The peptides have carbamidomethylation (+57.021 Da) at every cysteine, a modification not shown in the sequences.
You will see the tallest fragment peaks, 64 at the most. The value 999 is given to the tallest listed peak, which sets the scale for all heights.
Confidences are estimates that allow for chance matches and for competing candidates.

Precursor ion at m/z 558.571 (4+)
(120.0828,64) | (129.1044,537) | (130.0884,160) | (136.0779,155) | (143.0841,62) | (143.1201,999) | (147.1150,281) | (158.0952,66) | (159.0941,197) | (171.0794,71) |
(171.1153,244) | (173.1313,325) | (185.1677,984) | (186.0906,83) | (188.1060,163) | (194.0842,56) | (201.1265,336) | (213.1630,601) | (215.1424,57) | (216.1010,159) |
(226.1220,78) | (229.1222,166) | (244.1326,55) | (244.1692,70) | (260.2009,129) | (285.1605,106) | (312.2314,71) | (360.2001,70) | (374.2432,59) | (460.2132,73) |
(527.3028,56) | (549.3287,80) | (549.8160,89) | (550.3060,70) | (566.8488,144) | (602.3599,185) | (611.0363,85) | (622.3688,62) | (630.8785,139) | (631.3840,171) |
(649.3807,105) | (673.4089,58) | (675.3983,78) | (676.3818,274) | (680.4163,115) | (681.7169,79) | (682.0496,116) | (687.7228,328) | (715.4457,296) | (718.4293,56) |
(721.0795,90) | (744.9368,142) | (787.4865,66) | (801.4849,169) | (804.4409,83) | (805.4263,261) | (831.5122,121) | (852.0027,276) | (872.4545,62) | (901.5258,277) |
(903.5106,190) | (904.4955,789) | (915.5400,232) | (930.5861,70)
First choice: AVDDKTLEVQLERPITYIK
Certainty: 0.99
PTMs: none
Elemental formula: C100H167N25O32
Monoisotopic mass: 2230.2209 Da
Matched intensity: 37%
Backbone bonds with an ion: 11 of 18
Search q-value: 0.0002
Observed mass: 2230.255 Da
Stretches of unproven order: A1-V2, L11-Y17
Assigned peaks:
129.1044 → y1-18
130.0884 → y1-17
136.0779 → imm Y
143.1201 → a2
147.1150 → y1
171.1153 → b2
260.2009 → y2
460.2132 → int(DDKT)
527.3028 → int(QLER)
566.8488 → y9(2+)
611.0363 → y15(3+)
622.3688 → y10-17(2+)
630.8785 → y10(2+)
631.3840 → y10(2+)+i
649.3807 → y16(3+)
680.4163 → y11(2+)
687.7228 → y17(3+)
744.9368 → y12(2+)
801.4849 → y13(2+)
852.0027 → y14(2+)
872.4545 → b8

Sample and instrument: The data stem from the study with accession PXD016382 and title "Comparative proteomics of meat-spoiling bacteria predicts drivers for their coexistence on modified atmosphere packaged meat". Sample conditions: material: bacterial cells; medium: meat simulation medium; time: exponential growth phase. The protein sample was treated with trypsin for digestion. Fragment spectra were generated by HCD and measured on Q Exactive HF-X.